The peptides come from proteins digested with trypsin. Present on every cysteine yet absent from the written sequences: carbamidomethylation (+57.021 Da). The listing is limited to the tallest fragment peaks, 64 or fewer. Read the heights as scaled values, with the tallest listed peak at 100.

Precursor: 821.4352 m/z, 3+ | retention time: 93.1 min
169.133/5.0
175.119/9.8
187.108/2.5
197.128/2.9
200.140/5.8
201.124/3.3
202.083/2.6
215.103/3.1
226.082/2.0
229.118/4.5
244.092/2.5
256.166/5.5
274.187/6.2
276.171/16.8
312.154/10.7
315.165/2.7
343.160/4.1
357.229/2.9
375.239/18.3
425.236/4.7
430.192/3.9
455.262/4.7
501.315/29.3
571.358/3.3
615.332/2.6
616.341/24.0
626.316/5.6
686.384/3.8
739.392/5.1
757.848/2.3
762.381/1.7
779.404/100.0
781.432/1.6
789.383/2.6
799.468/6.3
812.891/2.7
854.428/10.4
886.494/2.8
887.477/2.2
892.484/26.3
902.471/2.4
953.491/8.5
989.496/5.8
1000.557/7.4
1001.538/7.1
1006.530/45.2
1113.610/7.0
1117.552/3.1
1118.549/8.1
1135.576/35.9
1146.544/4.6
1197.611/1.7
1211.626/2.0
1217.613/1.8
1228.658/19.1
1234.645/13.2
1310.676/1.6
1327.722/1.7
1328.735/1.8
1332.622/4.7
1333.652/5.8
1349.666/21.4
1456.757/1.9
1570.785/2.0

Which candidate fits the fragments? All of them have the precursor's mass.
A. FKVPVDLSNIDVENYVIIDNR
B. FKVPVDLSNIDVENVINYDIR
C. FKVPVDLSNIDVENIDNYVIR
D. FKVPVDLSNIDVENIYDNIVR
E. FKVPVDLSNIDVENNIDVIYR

Final answer: D, FKVPVDLSNIDVENIYDNIVR. In terms of matched b and y ions, the counts are 18 for A, 18 for B, 19 for C, 22 for D and 18 for E.

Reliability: confident, 99%
Fragment ions:
175.119	y1
274.187	y2
501.315	y4
616.341	y5
779.404	y6
892.484	y7
1006.530	y8
1135.576	y9
1234.645	y10
1349.666	y11
276.171	b2
375.239	b3
571.358	b5
686.384	b6
799.468	b7
886.494	b8
1000.557	b9
1113.610	b10
1228.658	b11
1327.722	b12
1456.757	b13
1570.785	b14
762.381	y6-NH3
989.496	y8-NH3
1117.552	y9-H2O
1118.549	y9-NH3
1217.613	y10-NH3
1332.622	y11-NH3
357.229	b3-H2O
455.262	b4-NH3
1211.626	b11-NH3
1310.676	b12-NH3
169.133	internal VP-CO
187.108	internal VD-CO
197.128	internal VP
201.124	internal LS
202.083	internal SN
215.103	internal VD
226.082	internal EN-H2O
229.118	internal DL
244.092	internal EN
312.154	internal PVD
315.165	internal LSN
343.160	internal NID
425.236	internal PVDL
430.192	internal DLSN
626.316	internal PVDLSN
1328.735	b12 isotope